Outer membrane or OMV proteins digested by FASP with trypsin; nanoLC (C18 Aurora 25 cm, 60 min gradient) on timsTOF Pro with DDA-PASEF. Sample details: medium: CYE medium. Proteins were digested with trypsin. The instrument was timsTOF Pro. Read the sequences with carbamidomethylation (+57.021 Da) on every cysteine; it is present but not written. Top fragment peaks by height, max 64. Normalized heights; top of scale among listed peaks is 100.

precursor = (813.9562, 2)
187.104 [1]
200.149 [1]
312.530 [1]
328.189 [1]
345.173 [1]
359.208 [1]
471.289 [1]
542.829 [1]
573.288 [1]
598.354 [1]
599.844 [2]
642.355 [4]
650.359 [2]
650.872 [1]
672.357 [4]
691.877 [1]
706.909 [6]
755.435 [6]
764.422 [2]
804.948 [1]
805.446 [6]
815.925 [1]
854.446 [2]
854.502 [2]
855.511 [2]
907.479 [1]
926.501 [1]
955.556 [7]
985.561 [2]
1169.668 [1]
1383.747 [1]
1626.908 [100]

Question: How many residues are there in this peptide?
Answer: Number of residues: 15.

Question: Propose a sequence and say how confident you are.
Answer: {"VDLTDKTVIGNINPK": 0.99}

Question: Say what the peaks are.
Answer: 187.104: a_2; 328.189: b_3; 471.289: y_4; 599.844: y_11 2+; 642.355: y_6; 650.359: y_12 2+; 672.357: b_6; 706.909: y_13 2+; 755.435: y_7; 764.422: y_14 2+; 804.948: precursor-H2O 2+; 805.446: precursor-NH3 2+; 854.502: y_8; 955.556: y_9; 985.561: b_9; 1383.747: b_13; 1626.908: precursor

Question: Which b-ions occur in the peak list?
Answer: b3, b6, b9 and b13.

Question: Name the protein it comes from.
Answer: TonB-linked outer membrane protein, SusC/RagA family (SAMN05444388_103166, A0A1M5KPX7), residues 884 to 898.